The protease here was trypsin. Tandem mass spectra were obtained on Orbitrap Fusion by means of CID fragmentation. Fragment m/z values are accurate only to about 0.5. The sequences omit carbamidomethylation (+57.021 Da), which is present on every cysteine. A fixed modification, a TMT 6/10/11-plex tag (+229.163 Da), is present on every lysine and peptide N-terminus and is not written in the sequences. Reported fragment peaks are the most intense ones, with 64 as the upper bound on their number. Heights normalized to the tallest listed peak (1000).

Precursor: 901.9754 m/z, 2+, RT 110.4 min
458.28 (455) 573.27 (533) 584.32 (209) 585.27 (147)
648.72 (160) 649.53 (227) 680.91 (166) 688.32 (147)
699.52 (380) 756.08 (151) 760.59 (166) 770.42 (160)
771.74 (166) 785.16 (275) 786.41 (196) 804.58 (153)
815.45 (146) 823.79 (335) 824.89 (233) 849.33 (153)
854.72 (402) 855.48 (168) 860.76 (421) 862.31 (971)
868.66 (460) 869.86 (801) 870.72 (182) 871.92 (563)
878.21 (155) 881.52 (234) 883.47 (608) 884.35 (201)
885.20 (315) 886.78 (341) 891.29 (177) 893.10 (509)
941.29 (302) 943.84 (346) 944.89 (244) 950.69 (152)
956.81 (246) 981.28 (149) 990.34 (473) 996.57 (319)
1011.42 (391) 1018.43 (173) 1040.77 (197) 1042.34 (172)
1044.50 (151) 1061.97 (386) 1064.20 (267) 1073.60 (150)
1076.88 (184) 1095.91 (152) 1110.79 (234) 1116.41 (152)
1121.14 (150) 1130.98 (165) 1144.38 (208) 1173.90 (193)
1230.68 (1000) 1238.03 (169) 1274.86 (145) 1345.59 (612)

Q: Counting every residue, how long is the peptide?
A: It has 13 residues.

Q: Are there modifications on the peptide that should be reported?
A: The answer is no.

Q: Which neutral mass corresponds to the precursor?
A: 1801.936 Da, which is the difference m/z − 1.00728 multiplied by 2.

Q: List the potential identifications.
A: LSMWDRPDDLIGR, 0.98

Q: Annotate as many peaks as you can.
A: y(4) 458.28 | y(5) 573.27 | y(6) 688.32 | y(7) 785.16 | y(8) 941.29 | b(5) 862.31 | b(6) 1018.43 | b(8) 1230.68 | b(9) 1345.59 | precursor-H2O++ 893.10

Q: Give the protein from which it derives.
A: Transcription elongation regulator 1 (TCERG1, O14776), residues 553 to 565.

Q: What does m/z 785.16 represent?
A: m/z 785.16: y(7), the last 7 residues (PDDLIGR), charge 1+.

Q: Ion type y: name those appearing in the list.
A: y4, y5, y6, y7 and y8.